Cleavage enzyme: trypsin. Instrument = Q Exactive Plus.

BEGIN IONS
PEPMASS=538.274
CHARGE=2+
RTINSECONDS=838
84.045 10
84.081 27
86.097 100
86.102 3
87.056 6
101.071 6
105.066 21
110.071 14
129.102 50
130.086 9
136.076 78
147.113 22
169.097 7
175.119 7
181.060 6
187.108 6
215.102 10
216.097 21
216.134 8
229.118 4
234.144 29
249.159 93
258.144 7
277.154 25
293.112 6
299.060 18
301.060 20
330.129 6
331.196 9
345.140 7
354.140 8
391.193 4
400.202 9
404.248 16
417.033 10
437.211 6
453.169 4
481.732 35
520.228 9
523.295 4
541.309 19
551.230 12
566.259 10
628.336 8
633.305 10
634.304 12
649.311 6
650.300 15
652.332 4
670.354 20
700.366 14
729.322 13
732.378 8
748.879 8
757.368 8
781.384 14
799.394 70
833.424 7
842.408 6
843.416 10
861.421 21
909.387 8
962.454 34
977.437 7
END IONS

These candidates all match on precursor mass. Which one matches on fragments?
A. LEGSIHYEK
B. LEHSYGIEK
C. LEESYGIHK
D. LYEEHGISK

D, LYEEHGISK.

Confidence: 99%
Ion assignments:
ion	m/z
y1	147.113
y2	234.144
y4	404.248
y5	541.309
y6	670.354
y7	799.394
y7 2+	400.202
y8	962.454
y8 2+	481.732
b2	277.154
b6	729.322
b7	842.408
y1-H2O	129.102
y1-NH3	130.086
y2-H2O	216.134
y5-H2O	523.295
y6-H2O	652.332
y7-H2O	781.384
y7-H2O 2+	391.193
a2	249.159
internal GIS	258.144
internal YE	293.112
internal EHGI	437.211
internal EEHG	453.169
imm(E-H2O)	84.045
imm(K-NH3)	84.081
imm(L/I)	86.097
imm(H)	110.071
imm(Y)	136.076